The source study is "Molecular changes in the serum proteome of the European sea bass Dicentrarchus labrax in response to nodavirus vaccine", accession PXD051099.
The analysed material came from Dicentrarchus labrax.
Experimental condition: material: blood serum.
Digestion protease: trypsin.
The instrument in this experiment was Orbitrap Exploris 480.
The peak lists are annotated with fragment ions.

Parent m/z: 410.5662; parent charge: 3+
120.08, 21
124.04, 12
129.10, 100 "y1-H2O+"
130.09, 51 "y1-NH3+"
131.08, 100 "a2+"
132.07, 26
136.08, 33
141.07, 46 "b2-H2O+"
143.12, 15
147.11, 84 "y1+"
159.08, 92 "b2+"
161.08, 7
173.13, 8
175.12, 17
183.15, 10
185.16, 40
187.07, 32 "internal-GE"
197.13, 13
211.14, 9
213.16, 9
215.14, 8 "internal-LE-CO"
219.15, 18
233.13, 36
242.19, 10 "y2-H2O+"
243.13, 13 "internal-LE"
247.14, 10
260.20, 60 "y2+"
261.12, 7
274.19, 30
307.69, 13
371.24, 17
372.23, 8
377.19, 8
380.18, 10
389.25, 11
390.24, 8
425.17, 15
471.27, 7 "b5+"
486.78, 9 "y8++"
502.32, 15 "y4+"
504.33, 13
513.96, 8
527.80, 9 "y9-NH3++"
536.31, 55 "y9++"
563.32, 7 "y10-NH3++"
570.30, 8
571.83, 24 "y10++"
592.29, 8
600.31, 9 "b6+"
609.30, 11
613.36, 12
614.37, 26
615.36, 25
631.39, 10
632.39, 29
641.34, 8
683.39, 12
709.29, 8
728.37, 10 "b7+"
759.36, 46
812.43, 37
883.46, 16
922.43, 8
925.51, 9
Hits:
#1 SAVRGEQLEIK (toss-up, 50%)
#2 SAVRGEQIEIK (toss-up, 50%)
Neutral mass: 1228.677 Da